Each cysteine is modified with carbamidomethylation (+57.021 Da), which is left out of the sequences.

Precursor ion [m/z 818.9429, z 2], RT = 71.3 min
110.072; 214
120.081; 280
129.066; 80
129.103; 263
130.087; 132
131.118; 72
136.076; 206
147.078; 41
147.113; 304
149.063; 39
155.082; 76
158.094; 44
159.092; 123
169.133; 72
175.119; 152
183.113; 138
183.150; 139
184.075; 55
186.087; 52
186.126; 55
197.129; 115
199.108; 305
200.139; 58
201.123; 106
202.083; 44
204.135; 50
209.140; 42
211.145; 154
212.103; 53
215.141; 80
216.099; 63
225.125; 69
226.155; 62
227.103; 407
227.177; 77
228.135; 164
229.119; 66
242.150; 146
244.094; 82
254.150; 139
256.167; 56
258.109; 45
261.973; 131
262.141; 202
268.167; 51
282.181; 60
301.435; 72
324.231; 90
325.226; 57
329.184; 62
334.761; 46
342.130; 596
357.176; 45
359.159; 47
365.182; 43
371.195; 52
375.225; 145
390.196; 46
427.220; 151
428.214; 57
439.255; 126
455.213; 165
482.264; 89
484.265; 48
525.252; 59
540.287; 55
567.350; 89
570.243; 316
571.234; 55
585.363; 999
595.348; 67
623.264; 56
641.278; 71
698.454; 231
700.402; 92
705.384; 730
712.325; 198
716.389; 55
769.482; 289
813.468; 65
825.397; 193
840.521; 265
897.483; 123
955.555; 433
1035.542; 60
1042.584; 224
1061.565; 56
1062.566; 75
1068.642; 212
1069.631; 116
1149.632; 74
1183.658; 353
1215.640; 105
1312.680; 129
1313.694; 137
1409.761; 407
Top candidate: GAVPEDLDAALPLIDK 99%
PTMs: none | Elemental formula: C73H121N17O25 | Monoisotopic mass: 1635.8720 Da | From protein: TatD DNase domain containing 3-like isoform X1 (LOC571912, A0A8M2B4Y9) | Position in protein: 76-91 | Taxon: Danio rerio | Precursor neutral mass: 1635.871 Da
Assignments: 585.363 y5, 705.384 y13²⁺, 342.130 int PED, 955.555 y9, 1409.761 y13, 1183.658 y11, 570.243 int PEDLD, 147.113 y1, 769.482 y7, 840.521 y8, 129.103 y1-H2O, 698.454 y6, 1068.642 y10, 262.141 y2, 455.213 int PEDL, 228.135 b3, 375.225 y3, 130.087 y1-NH3, 439.255 int PLID, 324.231 int LPL, 567.350 y5-H2O, 129.066 b2, 641.278 int PEDLDA, 282.181 int ALP, 200.139 a3, 256.167 int AAL, 371.195 int LDAA, 268.167 int AVP, 258.109 int DAA
Probable second peptide in the scan: PGVVEIPTLEELNVK, 2+, precursor 818.96. Ions: 155.082 b2, 254.150 b3, 482.264 b5, 595.348 b6, 1042.584 y9

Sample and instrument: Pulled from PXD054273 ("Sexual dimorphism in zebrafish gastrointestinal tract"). The sample was prepared from Danio rerio. enzyme=trypsin. Fragment spectra were generated by HCD and measured on Q Exactive HF.